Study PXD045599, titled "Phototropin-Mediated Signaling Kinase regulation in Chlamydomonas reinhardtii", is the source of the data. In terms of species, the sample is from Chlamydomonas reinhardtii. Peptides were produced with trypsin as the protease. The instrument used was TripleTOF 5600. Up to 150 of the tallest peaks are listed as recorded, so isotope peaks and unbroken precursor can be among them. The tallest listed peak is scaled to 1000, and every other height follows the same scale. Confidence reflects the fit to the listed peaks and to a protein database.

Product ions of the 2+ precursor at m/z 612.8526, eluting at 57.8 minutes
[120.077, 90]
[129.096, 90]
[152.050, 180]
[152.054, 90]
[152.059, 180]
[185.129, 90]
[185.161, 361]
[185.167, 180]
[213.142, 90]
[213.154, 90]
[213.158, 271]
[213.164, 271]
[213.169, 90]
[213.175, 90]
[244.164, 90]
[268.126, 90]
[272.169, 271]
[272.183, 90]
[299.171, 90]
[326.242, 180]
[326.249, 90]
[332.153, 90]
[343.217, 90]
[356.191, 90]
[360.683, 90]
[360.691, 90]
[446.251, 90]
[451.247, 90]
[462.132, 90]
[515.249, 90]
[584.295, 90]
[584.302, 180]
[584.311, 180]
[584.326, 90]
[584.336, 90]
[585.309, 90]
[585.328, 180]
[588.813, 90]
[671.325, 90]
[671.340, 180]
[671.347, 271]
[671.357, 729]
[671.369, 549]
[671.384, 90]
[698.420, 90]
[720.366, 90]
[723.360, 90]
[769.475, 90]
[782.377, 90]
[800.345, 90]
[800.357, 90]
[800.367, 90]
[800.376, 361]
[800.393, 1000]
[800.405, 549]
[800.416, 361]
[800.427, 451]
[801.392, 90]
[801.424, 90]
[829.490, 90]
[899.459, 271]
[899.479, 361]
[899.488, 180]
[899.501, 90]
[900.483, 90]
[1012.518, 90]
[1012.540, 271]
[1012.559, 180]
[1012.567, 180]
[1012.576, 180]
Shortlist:
#1 LVLVESPTNPR - secure
Modifications: none; Molecular formula: C54H93N15O17; Monoisotopic mass: 1223.6874 Da; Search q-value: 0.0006; Protein match: cysteine-S-conjugate beta-lyase (CHLRE_16g669550v5, A0A2K3CUB3); Protein positions: 390-400; Precursor neutral mass: 1223.691 Da; Order not shown by the fragments: L1-V2, P7-N9, P10-R11
Ions assigned:
185.167  a2
213.158  b2
272.169  y2
326.242  b3
584.311  y5
585.309  y5 iso1
671.347  y6
782.377  y7-H2O
800.393  y7
899.459  y8
1012.540  y9